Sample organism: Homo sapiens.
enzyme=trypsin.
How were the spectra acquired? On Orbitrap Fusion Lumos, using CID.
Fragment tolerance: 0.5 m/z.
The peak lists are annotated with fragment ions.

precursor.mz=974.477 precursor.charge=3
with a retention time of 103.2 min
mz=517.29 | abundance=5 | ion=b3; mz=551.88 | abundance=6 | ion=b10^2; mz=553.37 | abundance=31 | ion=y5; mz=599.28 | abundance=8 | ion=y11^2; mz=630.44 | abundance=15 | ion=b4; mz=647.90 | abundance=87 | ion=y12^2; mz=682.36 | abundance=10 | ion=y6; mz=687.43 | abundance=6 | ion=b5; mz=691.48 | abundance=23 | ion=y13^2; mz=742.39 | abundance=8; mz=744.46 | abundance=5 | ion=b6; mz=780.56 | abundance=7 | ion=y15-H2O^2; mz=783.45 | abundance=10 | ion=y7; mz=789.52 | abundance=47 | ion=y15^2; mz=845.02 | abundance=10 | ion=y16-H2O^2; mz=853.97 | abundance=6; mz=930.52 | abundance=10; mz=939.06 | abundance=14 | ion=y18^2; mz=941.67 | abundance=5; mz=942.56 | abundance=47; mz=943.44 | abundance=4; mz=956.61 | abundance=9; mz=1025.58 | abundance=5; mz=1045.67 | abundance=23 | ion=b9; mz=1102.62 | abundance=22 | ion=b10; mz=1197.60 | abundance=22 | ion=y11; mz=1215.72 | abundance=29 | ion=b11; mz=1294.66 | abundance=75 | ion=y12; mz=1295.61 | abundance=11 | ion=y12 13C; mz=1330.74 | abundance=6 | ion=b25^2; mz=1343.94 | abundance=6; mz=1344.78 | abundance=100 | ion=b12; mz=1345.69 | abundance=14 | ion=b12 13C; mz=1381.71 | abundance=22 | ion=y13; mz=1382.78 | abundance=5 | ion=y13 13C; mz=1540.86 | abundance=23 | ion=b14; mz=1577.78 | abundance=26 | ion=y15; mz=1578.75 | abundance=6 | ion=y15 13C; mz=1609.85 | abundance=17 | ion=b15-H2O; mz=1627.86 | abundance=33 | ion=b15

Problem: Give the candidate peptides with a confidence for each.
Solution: (tmt)-TSVLGGGEDGIEPVSPPEGMTEPGHSR
How sure: almost certain
Alternative assignments: none

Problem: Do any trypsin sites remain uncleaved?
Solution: None present.

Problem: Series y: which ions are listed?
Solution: y5, y6, y7, y11, y12, y13, y15 and y18.

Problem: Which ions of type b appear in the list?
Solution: b3, b4, b5, b6, b9, b10, b11, b12, b14, b15 and b25.